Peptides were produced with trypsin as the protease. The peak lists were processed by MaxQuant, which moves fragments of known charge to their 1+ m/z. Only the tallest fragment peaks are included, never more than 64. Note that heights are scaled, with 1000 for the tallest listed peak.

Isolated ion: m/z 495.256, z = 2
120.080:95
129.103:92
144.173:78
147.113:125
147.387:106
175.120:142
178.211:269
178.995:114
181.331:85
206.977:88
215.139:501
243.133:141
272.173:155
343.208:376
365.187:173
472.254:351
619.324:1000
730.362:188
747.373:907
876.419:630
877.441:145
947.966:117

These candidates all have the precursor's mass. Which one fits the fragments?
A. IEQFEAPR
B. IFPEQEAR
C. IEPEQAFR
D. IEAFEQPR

The answer is A, IEQFEAPR. Counting the matched b and y ions gives 8 for A, 3 for B, 4 for C and 5 for D.

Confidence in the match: high
Peak labels: {"y1": 175.120, "y2": 272.173, "y3": 343.208, "y4": 472.254, "y5": 619.324, "y6": 747.373, "y7": 876.419, "b2": 243.133, "y6-NH3": 730.362, "y6-H2O 2+": 365.187, "a2": 215.139, "immonium F": 120.080}